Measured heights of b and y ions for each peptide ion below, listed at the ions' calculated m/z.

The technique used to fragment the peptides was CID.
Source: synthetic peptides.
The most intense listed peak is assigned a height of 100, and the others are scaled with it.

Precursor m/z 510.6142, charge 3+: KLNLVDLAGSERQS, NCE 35
234.108	3	y(2)
235.160	1	b(4)²⁺
242.186	1	b(2)
260.130	1	y(4)²⁺
284.694	2	b(5)²⁺
303.646	9	y(5)²⁺
332.156	24	y(6)²⁺
342.208	2	b(6)²⁺
356.229	2	b(3)
367.675	12	y(7)²⁺
390.210	14	y(3)
398.750	26	b(7)²⁺
424.217	4	y(8)²⁺
434.269	100	b(8)²⁺
462.779	13	b(9)²⁺
469.313	16	b(4)
506.295	1	b(10)²⁺
519.252	17	y(4)
531.265	1	y(10)²⁺
568.382	8	b(5)
570.817	15	b(11)²⁺
606.284	16	y(5)
648.867	20	b(12)²⁺
663.306	76	y(6)
683.409	30	b(6)
701.370	4	y(13)²⁺
712.896	83	b(13)²⁺
734.343	8	y(7)
796.493	40	b(7)
847.427	1	y(8)
867.530	23	b(8)
924.551	5	b(9)
962.454	1	y(9)
1011.583	1	b(10)
1140.626	1	b(11)
1296.727	1	b(12)

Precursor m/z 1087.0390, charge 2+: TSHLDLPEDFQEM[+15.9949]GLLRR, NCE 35
326.146	1	b(3)
331.220	1	y(2)
439.230	3	b(4)
444.304	1	y(3)
554.257	19	b(5)
557.388	1	y(4)
578.269	1	b(10)²⁺
583.311	7	y(9)²⁺
614.410	2	y(5)
642.299	1	b(11)²⁺
667.341	29	b(6)
705.346	3	y(11)²⁺
753.872	3	y(12)²⁺
761.445	6	y(6)
764.394	2	b(7)
780.338	2	b(13)²⁺
808.849	1	b(14)²⁺
810.414	100	y(13)²⁺
865.391	2	b(15)²⁺
867.928	5	y(14)²⁺
890.488	3	y(7)
893.436	5	b(8)
924.470	12	y(15)²⁺
992.999	6	y(16)²⁺
999.983	2	b(17)²⁺
1008.463	46	b(9)
1018.546	1	y(8)
1036.515	3	y(17)²⁺
1155.532	2	b(10)
1165.615	39	y(9)
1280.642	6	y(10)
1283.590	1	b(11)
1409.684	1	y(11)
1412.633	9	b(12)
1506.737	4	y(12)
1559.668	2	b(13)
1619.821	10	y(13)
1729.774	1	b(15)
1734.848	1	y(14)
1842.858	1	b(16)
1998.959	2	b(17)

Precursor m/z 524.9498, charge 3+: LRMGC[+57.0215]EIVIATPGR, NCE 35
165.100	1	y(3)²⁺
175.119	2	y(1)
201.120	12	b(3)²⁺
232.140	1	y(2)
251.143	2	y(5)²⁺
270.192	3	b(2)
307.685	19	y(6)²⁺
329.193	25	y(3)
357.219	10	y(7)²⁺
374.167	3	b(6)²⁺
401.233	5	b(3)
413.761	3	y(8)²⁺
430.241	89	y(4)
430.710	89	b(7)²⁺
458.254	8	b(4)
478.282	3	y(9)²⁺
480.244	100	b(8)²⁺
501.278	62	y(5)
536.786	61	b(9)²⁺
558.298	9	y(10)²⁺
572.304	100	b(10)²⁺
586.808	4	y(11)²⁺
614.362	48	y(6)
622.828	42	b(11)²⁺
652.328	1	y(12)²⁺
671.354	9	b(12)²⁺
699.865	3	b(13)²⁺
713.430	18	y(7)
730.379	12	y(13)²⁺
747.328	6	b(6)
826.515	1	y(8)
860.412	19	b(7)
955.557	1	y(9)
959.480	26	b(8)
1072.564	1	b(9)
1143.601	1	b(10)
1244.649	1	b(11)

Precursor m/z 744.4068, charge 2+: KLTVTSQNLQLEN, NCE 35
242.186	5	b(2)
262.103	6	y(2)
343.234	5	b(3)
375.187	17	y(3)
436.745	1	b(8)²⁺
442.302	23	b(4)
493.287	3	b(9)²⁺
503.246	16	y(4)
543.350	18	b(5)
557.317	12	b(10)²⁺
613.859	27	b(11)²⁺
616.330	6	y(5)
630.382	10	b(6)
678.380	100	b(12)²⁺
730.373	8	y(6)
758.441	15	b(7)
858.432	6	y(7)
872.484	15	b(8)
945.464	14	y(8)
985.568	63	b(9)
1046.511	25	y(9)
1113.626	82	b(10)
1145.580	6	y(10)
1226.710	48	b(11)
1246.627	4	y(11)
1355.753	3	b(12)
1359.711	1	y(12)

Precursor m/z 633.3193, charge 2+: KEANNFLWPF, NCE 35
258.145	1	b(2)
263.139	70	y(2)
279.138	1	b(5)²⁺
329.182	1	b(3)
409.214	1	b(7)²⁺
443.225	1	b(4)
449.218	19	y(3)
502.253	2	b(8)²⁺
550.780	9	b(9)²⁺
557.268	2	b(5)
562.302	1	y(4)
704.336	3	b(6)
709.371	2	y(5)
817.420	25	b(7)
823.414	1	y(6)
937.457	1	y(7)
1003.500	100	b(8)
1008.494	1	y(8)
1100.552	1	b(9)
1137.536	1	y(9)

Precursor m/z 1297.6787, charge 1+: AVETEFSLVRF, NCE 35
401.203	1	b(4)
421.256	1	y(3)
530.246	3	b(5)
534.340	3	y(4)
621.372	13	y(5)
677.314	4	b(6)
764.346	3	b(7)
768.440	56	y(6)
877.430	5	b(8)
897.483	5	y(7)
976.499	4	b(9)
998.531	100	y(8)
1127.573	4	y(9)
1132.600	49	b(10)
1226.642	2	y(10)

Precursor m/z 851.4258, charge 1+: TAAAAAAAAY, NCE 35
244.129	1	b(3)
253.118	1	y(2)
315.166	1	b(4)
324.155	1	y(3)
386.203	2	b(5)
395.193	1	y(4)
457.241	8	b(6)
466.230	2	y(5)
528.278	23	b(7)
537.267	3	y(6)
599.315	63	b(8)
608.304	3	y(7)
670.352	100	b(9)
679.341	1	y(8)

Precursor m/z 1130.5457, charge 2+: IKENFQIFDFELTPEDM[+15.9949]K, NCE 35
371.229	7	b(3)
409.175	15	y(3)
485.272	11	b(4)
563.260	5	y(9)²⁺
632.340	19	b(5)
635.271	65	y(5)
694.308	10	y(11)²⁺
736.318	25	y(6)
750.850	5	y(12)²⁺
760.399	17	b(6)
762.890	10	b(12)²⁺
849.402	18	y(7)
861.940	7	b(14)²⁺
873.483	35	b(7)
888.413	10	y(14)²⁺
926.462	11	b(15)²⁺
945.435	33	y(15)²⁺
978.445	21	y(8)
1009.956	19	y(16)²⁺
1020.551	38	b(8)
1057.493	27	b(17)²⁺
1135.578	11	b(9)
1240.540	24	y(10)
1282.647	25	b(10)
1387.609	43	y(11)
1411.689	26	b(11)
1500.693	35	y(12)
1524.773	39	b(12)
1625.821	100	b(13)
1628.751	28	y(13)
1722.874	12	b(14)
1775.820	6	y(14)
1851.916	7	b(15)
1889.863	3	y(15)
1966.943	38	b(16)

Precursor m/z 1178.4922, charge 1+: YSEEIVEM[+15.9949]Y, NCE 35
329.117	2	y(2)
380.145	3	b(3)
458.159	14	y(3)
509.188	16	b(4)
557.228	38	y(4)
622.272	27	b(5)
670.312	19	y(5)
721.340	54	b(6)
799.354	8	y(6)
850.383	57	b(7)
928.397	7	y(7)
997.418	100	b(8)
1015.429	4	y(8)

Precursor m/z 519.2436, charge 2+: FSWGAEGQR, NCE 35
175.119	2	y(1)
235.108	12	b(2)
245.124	1	y(4)²⁺
303.178	2	y(2)
309.154	1	y(6)²⁺
360.199	18	y(3)
402.193	100	y(7)²⁺
421.187	3	b(3)
445.709	6	y(8)²⁺
478.208	5	b(4)
489.242	20	y(4)
549.246	4	b(5)
560.279	17	y(5)
617.300	51	y(6)
678.288	5	b(6)
735.310	1	b(7)
803.379	36	y(7)
863.368	3	b(8)
890.411	5	y(8)

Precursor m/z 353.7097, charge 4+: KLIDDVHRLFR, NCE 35
161.597	1	y(2)²⁺
175.119	1	y(1)
178.139	1	b(3)²⁺
218.139	1	y(3)²⁺
235.652	1	b(4)²⁺
242.186	1	b(2)
243.482	8	y(5)³⁺
274.489	1	b(7)³⁺
276.505	100	y(6)³⁺
293.166	1	b(5)²⁺
296.190	6	y(4)²⁺
314.847	16	y(7)³⁺
322.187	1	y(2)
326.522	1	b(8)³⁺
342.700	1	b(6)²⁺
353.189	1	y(8)³⁺
355.270	1	b(3)
364.217	1	b(9)³⁺
364.719	45	y(5)²⁺
390.884	9	y(9)³⁺
411.229	1	b(7)²⁺
414.254	6	y(6)²⁺
428.579	16	y(10)³⁺
435.271	1	y(3)
470.297	2	b(4)
471.767	7	y(7)²⁺
489.280	1	b(8)²⁺
529.281	27	y(8)²⁺
585.324	13	b(5)
591.373	1	y(4)
619.356	1	b(10)²⁺
642.365	1	y(10)²⁺
684.393	1	b(6)

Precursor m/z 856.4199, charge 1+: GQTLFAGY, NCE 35
239.103	1	y(2)
287.135	3	b(3)
310.140	3	y(3)
400.219	7	b(4)
457.208	32	y(4)
547.287	51	b(5)
570.292	15	y(5)
618.325	100	b(6)
671.340	28	y(6)
675.346	65	b(7)
799.398	1	y(7)

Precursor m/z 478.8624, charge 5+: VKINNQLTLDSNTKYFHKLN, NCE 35
171.104	1	y(4)³⁺
171.131	1	b(3)²⁺
220.127	1	y(5)³⁺
228.152	4	b(4)²⁺
228.171	4	b(2)
246.145	1	y(2)
256.153	1	y(4)²⁺
274.482	1	y(6)³⁺
285.174	2	b(5)²⁺
317.180	1	y(7)³⁺
329.687	1	y(5)²⁺
341.255	10	b(3)
374.240	1	y(3)
388.877	7	y(9)³⁺
411.219	1	y(6)²⁺
417.888	14	y(10)³⁺
455.298	3	b(4)
456.230	15	y(11)³⁺
456.269	15	b(8)²⁺
511.299	1	y(4)
512.811	1	b(9)²⁺
523.958	1	b(14)³⁺
525.790	1	y(8)²⁺
565.302	100	y(14)³⁺
569.341	15	b(5)
578.312	1	b(15)³⁺
582.812	2	y(9)²⁺
607.988	3	y(15)³⁺
613.841	1	b(11)²⁺
626.328	4	y(10)²⁺
627.335	1	b(16)³⁺
646.002	1	y(16)³⁺
658.367	1	y(5)
670.862	1	b(12)²⁺
673.022	1	b(17)³⁺
683.841	13	y(11)²⁺
684.017	13	y(17)³⁺
697.399	8	b(6)
715.720	1	b(18)³⁺
721.386	1	b(13)²⁺
740.383	6	y(12)²⁺
753.415	1	b(19)³⁺
764.410	1	y(19)³⁺
785.433	1	b(14)²⁺
790.907	2	y(13)²⁺
810.483	1	b(7)
821.430	1	y(6)
847.449	1	y(14)²⁺
911.478	1	y(15)²⁺
911.531	1	b(8)
1024.615	1	b(9)
1073.076	1	b(18)²⁺
1139.642	1	b(10)
1164.616	1	y(9)